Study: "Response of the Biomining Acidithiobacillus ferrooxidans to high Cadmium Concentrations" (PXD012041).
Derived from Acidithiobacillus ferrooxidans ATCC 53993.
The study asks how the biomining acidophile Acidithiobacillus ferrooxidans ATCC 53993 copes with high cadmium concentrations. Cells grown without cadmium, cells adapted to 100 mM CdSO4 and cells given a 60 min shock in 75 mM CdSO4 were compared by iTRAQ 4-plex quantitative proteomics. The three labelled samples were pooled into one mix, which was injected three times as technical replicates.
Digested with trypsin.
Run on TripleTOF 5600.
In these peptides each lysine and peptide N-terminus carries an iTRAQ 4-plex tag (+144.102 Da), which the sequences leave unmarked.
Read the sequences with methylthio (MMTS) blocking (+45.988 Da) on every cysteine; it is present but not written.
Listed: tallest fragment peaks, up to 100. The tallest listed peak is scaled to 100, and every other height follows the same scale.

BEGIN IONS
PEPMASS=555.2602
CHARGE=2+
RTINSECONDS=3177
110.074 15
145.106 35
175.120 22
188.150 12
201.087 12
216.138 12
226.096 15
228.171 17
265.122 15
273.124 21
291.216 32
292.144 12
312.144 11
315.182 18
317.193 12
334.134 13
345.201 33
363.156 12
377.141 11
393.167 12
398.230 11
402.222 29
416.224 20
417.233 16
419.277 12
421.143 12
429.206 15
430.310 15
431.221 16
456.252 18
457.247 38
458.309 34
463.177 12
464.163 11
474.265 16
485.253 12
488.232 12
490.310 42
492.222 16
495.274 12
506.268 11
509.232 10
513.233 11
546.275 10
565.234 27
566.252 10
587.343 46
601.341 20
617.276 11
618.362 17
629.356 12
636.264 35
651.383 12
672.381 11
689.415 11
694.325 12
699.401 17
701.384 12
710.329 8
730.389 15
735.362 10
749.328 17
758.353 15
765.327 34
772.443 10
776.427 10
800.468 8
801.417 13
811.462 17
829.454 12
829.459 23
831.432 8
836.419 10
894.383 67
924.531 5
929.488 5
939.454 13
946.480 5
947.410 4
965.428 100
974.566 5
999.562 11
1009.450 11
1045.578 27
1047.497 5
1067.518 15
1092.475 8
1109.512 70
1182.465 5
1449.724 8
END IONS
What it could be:
1) AEACAIADR [confident, 99%]
Molecular formula: C41[13C]3H76N13[15N]O15S2
Monoisotopic mass: 1108.5127 Da
Precursor error: -6.2 ppm
Explained intensity: 20%
Bond coverage: 6 of 8
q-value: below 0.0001
From protein: Histidinol dehydrogenase (hisD, A0A2W1KGX4)
Residues: 315-323
Measured neutral mass: 1108.506 Da
Order not shown by the fragments: I6-D8
Annotated peaks: 175.120: y1; 474.265: y4; 765.327: y7; 894.383: y8; 416.224: b3; 565.234: b4; 636.264: b5; 273.124: y2-17; 456.252: y4-18; 457.247: y4-17; 188.150: a1; 317.193: a2